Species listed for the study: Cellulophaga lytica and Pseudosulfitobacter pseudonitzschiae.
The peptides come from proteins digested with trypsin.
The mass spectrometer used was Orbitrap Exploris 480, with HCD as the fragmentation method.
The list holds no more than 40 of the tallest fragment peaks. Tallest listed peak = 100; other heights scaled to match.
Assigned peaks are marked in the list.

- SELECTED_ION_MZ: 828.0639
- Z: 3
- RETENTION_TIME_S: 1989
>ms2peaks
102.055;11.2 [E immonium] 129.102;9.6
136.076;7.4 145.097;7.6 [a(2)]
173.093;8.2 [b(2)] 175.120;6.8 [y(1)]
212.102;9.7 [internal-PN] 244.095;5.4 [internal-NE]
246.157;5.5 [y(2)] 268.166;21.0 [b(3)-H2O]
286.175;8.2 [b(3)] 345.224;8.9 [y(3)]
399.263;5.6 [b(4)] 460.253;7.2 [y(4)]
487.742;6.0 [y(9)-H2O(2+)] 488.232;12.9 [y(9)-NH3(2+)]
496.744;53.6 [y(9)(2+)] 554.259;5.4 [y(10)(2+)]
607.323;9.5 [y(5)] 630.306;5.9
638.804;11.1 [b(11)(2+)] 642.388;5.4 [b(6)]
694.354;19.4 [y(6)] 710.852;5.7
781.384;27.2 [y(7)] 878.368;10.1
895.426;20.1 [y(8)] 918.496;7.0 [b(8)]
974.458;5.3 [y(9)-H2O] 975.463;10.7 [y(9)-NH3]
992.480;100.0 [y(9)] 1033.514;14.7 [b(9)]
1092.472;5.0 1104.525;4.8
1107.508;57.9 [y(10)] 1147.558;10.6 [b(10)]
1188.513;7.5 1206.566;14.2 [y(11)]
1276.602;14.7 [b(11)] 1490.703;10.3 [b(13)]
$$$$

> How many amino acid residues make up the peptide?
Residues: 22.

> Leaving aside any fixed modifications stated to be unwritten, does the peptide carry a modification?
Modifications to report: none.

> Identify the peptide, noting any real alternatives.
ATLIKDFEDNEVDPNSSFDVAR, 99%

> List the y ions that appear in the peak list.
y1, y2, y3, y4, y5, y6, y7, y8, y9, y10 and y11.

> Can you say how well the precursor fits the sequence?
Compared with the calculated m/z (828.0626), the error amounts to +1.6 ppm.

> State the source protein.
Lipoprotein (Celly_2310, F0RGD9, Cellulophaga lytica), residues 64 to 85.

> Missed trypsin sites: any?
1 skipped, after K5.